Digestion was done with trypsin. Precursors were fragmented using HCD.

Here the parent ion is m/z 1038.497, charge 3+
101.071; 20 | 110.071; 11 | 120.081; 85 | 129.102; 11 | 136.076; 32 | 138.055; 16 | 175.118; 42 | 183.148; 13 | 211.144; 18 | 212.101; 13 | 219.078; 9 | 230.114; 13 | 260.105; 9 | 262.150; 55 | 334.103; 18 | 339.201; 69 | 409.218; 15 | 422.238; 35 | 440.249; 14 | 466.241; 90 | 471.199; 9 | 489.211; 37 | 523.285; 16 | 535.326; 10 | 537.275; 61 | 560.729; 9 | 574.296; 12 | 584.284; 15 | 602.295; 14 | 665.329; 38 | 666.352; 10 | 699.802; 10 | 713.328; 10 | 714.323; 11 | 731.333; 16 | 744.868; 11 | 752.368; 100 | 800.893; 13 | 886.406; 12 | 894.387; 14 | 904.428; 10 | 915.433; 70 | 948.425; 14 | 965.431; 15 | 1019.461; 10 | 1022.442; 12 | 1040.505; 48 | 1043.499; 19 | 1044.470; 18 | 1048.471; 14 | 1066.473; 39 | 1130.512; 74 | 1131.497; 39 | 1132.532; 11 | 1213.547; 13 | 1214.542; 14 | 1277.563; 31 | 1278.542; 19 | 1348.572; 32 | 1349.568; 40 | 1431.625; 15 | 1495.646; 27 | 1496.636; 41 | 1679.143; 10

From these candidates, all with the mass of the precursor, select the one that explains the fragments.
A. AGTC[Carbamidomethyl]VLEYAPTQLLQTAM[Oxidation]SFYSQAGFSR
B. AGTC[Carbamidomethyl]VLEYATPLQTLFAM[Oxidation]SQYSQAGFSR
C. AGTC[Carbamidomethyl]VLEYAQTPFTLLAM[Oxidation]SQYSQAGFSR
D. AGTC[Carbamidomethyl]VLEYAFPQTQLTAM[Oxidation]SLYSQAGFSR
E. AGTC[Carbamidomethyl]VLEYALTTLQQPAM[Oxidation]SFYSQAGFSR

Answer: B
Matching b and y ions: 14 for A, 20 for B, 18 for C, 14 for D and 14 for E.

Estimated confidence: 0.99
Ions assigned: a2+ (101.071); imm. F (120.081); imm. Y (136.076); y1+ (175.118); internal-PL-CO (183.148); internal-PL (211.144); b3-H2O+ (212.101); internal-AM[Oxidation] (219.078); b3+ (230.114); internal-C[Carbamidomethyl]V (260.105); y2+ (262.150); internal-PLQ (339.201); y3+ (409.218); internal-TPLQ (440.249); y4+ (466.241); b5-H2O+ (471.199); b5+ (489.211); y5+ (537.275); a6+ (574.296); b6-H2O+ (584.284); b6+ (602.295); y6+ (665.329); b7-H2O+ (713.328); b7+ (731.333); y7+ (752.368); b8+ (894.387); y8+ (915.433); b9+ (965.431); y9+ (1043.499); b10-H2O+ (1048.471); b10+ (1066.473); y10+ (1130.512); y11-CH4SO+ (1213.547); y11-CH4SO+ 13C (1214.542); y11+ (1277.563); y12+ (1348.572); y12+ 13C (1349.568); y13+ (1495.646)